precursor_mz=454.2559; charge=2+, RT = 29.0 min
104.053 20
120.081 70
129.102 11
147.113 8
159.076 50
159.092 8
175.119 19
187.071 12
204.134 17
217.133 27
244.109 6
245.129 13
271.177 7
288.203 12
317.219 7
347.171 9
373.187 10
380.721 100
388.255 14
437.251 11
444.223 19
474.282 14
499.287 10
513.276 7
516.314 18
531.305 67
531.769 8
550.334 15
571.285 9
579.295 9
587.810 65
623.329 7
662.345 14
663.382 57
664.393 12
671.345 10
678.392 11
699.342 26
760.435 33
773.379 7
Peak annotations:
147.113 → y1 +K
204.134 → y2 +G
317.219 → y3 +I
388.255 → y4 +A
516.314 → y5 +Q
663.382 → y6 +F
760.435 → y7 +P
380.721 → y7 2+
245.129 → b2 +FP
129.102 → y1-H2O
499.287 → y5-NH3
217.133 → a2
347.171 → internal-FQA
373.187 → internal-PFQ
444.223 → internal-PFQA
120.081 → immonium F
Suggested sequence: FPFQAIGK
How sure: high
Chemical formula: C45H66N10O10
Theoretical neutral mass: 906.4963 Da
Mass error: +1.0 ppm
Backbone bonds with an ion: 7 of 7
From protein: Dihydrolipoyl dehydrogenase (Amuc_1689, B2UM63)
Location: 375-382
Protein's organism: Akkermansia muciniphila
Observed mass: 906.497 Da
Likely co-fragmented peptide: DALRDQMGWIR [z=3] - y1 175.119, b2 187.071, y2 288.203, y3 474.282, y4 531.305, b5 571.285, y5 662.345, b6 699.342

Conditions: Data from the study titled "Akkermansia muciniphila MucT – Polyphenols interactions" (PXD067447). The sample material stems from Akkermansia muciniphila ATCC BAA-835. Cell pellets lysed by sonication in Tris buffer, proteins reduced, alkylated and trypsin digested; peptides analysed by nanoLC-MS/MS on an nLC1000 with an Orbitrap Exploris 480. The sample: strain: MucT (ATCC BAA-835); material: cells; medium: basal medium; treatment: vehicle control; time: 21 h. The protease here was trypsin. Acquisition details: instrument Orbitrap Exploris 480, fragmentation HCD.